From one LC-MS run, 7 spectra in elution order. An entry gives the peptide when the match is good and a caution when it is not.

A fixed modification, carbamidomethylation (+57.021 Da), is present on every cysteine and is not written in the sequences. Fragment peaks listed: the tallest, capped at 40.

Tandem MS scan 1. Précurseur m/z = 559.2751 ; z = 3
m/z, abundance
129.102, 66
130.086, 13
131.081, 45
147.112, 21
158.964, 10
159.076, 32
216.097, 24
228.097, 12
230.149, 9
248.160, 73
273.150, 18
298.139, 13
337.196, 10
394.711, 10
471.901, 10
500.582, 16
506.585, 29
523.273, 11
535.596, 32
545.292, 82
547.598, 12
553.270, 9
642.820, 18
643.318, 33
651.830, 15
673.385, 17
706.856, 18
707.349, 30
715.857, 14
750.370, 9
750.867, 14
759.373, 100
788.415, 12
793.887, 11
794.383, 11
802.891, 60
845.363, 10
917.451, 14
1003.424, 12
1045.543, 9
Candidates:
* ASSQQEKEDKPAETK 0.99
Matched peaks: 129.102 -> y1-H2O | 130.086 -> y1-NH3 | 131.081 -> a2 | 147.112 -> y1 | 159.076 -> b2 | 216.097 -> int SQ | 228.097 -> b3-H2O | 230.149 -> y2-H2O | 248.160 -> y2 | 273.150 -> y5++ | 298.139 -> int PAE | 337.196 -> y6++ | 394.711 -> y7++ | 506.585 -> y13+++ | 523.273 -> y9++ | 535.596 -> y14+++ | 545.292 -> y5 | 553.270 -> prec-H2O+++ | 642.820 -> y11-H2O++ | 643.318 -> y11-NH3++ | 651.830 -> y11++ | 673.385 -> y6 | 706.856 -> y12-H2O++ | 707.349 -> y12-NH3++ | 715.857 -> y12++ | 750.370 -> y13-H2O++ | 750.867 -> y13-NH3++ | 788.415 -> y7 | 793.887 -> y14-H2O++ | 794.383 -> y14-NH3++ | 802.891 -> y14++ | 917.451 -> y8 | 1003.424 -> b9 | 1045.543 -> y9

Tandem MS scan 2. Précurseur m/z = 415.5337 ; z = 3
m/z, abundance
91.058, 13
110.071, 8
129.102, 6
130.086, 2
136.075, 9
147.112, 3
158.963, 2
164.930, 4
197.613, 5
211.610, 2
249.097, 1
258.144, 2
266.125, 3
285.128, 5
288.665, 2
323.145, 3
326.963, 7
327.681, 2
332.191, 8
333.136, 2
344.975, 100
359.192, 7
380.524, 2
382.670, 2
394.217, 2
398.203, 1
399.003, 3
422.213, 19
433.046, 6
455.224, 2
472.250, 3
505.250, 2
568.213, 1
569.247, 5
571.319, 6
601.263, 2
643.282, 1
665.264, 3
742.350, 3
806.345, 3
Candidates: none found

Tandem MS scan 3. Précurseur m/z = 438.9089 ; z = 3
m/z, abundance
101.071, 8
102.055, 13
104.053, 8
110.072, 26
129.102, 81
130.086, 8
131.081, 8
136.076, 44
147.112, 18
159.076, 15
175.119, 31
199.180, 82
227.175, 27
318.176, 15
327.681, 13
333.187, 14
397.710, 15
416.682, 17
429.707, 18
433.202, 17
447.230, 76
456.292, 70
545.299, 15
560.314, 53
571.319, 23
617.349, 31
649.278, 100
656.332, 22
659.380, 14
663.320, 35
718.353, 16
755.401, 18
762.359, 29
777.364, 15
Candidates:
* KAAQEQVLNASR 0.90
Matched peaks: 101.071 -> imm(Q) | 102.055 -> imm(E) | 175.119 -> y1 | 333.187 -> y3 | 447.230 -> y4 | 560.314 -> y5 | 656.332 -> b6 | 659.380 -> y6 | 755.401 -> b7

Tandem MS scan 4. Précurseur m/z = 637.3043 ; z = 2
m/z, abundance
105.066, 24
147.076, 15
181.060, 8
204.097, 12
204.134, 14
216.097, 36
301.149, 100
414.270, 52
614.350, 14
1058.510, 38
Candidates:
* SQGSGNEAEPLGK 0.90
Matched peaks: 204.134 -> y2 | 216.097 -> b2 | 414.270 -> y4 | 614.350 -> y6 | 1058.510 -> y11

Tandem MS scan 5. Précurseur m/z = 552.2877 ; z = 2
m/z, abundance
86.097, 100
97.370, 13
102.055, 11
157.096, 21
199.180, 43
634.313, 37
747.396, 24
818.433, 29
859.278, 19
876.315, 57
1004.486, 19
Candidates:
* VGEAIETTQR 0.99
Matched peaks: 86.097 -> imm(L/I) | 102.055 -> imm(E) | 157.096 -> b2 | 634.313 -> y5 | 747.396 -> y6 | 818.433 -> y7

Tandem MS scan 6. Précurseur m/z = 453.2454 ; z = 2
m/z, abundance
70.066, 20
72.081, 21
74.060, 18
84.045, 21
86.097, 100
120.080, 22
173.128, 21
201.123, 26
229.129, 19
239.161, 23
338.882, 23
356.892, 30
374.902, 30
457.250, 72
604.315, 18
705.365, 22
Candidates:
* LSTFPANR 0.90
Matched peaks: 70.066 -> imm(P) | 74.060 -> imm(T) | 86.097 -> imm(L/I) | 120.080 -> imm(F) | 173.128 -> a2 | 201.123 -> b2 | 229.129 -> y4++ | 457.250 -> y4 | 604.315 -> y5 | 705.365 -> y6

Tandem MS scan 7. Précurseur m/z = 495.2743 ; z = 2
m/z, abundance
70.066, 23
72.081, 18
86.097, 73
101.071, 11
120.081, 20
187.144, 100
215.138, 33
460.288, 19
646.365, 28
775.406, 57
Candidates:
* TLEWATIR 0.90
Matched peaks: 86.097 -> imm(L/I) | 187.144 -> a2 | 215.138 -> b2 | 460.288 -> y4 | 646.365 -> y5 | 775.406 -> y6

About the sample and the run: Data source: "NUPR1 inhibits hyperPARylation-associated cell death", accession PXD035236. Origin (species): Homo sapiens. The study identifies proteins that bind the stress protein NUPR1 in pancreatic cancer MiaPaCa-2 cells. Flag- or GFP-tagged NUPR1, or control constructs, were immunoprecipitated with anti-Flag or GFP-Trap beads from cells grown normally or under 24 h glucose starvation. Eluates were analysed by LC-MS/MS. Experimental condition: strain: MiaPaCa-2; material: cell lysate immunoprecipitate; treatment: glucose starvation; time: 24 h; extract: anti-GFP immunoprecipitation (GFP-Trap). Proteins were proteolysed with trypsin. The measurements used Q Exactive Plus as the mass spectrometer and HCD for fragmentation.